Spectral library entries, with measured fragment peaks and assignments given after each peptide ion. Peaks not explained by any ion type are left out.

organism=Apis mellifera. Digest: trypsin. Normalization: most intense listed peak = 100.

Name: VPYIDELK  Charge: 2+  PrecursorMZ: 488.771
70.066	100	immonium P
72.081	55	immonium V
84.082	18	immonium K-17
86.096	20	immonium L/I
102.054	4	immonium E
129.103	23	y1-18
130.088	21	y1-17
136.077	33	immonium Y
147.113	28	y1
169.128	5	a2
197.130	9	b2
217.083	4	int DE-28
229.117	10	int ID
233.129	50	int PY-28
234.136	3	int PY-28 isotope
242.188	4	y2-18
245.077	16	int DE
249.158	15	int YI-28
260.197	23	y2
261.123	25	int PY
277.151	5	int YI
358.159	26	int IDE
360.183	2	b3
371.228	7	y3-18
374.209	6	int PYI
389.241	13	y3
439.233	41	y7^2+
471.242	4	int IDEL
504.268	15	y4
521.223	9	int YIDE
522.219	3	int YIDE isotope
617.351	32	y5
763.402	2	y6-17
780.409	35	y6
877.463	14	y7
ID confidence: almost certain